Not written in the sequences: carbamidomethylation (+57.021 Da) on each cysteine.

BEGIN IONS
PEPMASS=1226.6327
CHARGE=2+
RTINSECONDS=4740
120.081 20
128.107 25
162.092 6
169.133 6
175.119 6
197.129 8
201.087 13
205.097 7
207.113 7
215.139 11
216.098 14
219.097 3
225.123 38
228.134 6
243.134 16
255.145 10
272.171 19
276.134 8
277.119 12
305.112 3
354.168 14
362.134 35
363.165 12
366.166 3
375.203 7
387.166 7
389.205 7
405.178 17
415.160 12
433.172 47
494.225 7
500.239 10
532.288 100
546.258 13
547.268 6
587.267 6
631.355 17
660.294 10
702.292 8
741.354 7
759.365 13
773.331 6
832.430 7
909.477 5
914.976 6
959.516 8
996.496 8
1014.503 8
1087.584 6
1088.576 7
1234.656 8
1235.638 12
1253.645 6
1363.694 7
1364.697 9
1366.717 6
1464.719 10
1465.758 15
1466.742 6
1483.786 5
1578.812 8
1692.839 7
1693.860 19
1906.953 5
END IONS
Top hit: [Acetyl]-ISEQSDAKLKEIVTNFLAGFEA (40%)
Ions assigned:
- imm F, 120.08
- a1, 128.11
- y2-H2O, 201.09
- a2, 215.14
- y2, 219.10
- b2-H2O, 225.12
- b2, 243.13
- int AGF, 276.13
- b3-H2O, 354.17
- int TNF, 363.17
- y3, 366.17
- int NFL, 375.20
- y4-H2O, 405.18
- y5, 494.23
- b4, 500.24
- b5, 587.27
- b6, 702.29
- b7, 773.33
- b16-NH3++, 914.98
- b9-H2O, 996.50
- b9, 1014.50
- b11-H2O, 1253.65
- b12-H2O, 1366.72
- b13, 1483.79

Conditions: Sample source (organism): Homo sapiens. enzyme=trypsin. Note that the instrument was Q Exactive HF.